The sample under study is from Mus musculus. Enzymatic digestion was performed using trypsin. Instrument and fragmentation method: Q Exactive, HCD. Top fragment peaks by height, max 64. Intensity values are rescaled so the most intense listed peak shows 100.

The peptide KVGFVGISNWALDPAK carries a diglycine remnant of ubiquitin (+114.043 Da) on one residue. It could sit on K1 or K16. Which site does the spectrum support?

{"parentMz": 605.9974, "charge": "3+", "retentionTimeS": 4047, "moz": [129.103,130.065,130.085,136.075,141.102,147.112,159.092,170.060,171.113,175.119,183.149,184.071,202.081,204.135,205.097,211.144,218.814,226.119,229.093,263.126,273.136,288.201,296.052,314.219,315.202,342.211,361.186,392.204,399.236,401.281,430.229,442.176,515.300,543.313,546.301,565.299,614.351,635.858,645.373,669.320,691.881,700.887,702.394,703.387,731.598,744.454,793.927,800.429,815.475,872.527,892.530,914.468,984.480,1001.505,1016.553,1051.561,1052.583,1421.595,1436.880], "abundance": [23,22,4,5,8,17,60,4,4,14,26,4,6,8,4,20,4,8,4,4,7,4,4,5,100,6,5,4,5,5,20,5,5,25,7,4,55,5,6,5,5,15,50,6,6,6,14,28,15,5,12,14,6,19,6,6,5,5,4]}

The peptide is K[+114.0429]VGFVGISNWALDPAK, with the modification on K1. The observation of y3 at 315.202, y6 at 614.351 and b6 at 702.394 is consistent with K1 and inconsistent with K16.

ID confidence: 0.99
Marked peaks:
  129.103 y1-H2O
  130.085 y1-NH3
  147.112 y1
  159.092 W immonium
  171.113 GI internal
  184.071 SN-H2O internal
  202.081 SN internal
  205.097 GF internal
  314.219 a2
  315.202 y3
  342.211 b2
  361.186 GFVG internal
  392.204 y7-NH3^2
  399.236 b3
  430.229 y4
  543.313 y5
  546.301 b4
  614.351 y6
  645.373 b5
  702.394 b6
  800.429 y7
  815.475 b7
  914.468 y8
  984.480 y9-NH3
  1001.505 y9
  1016.553 b9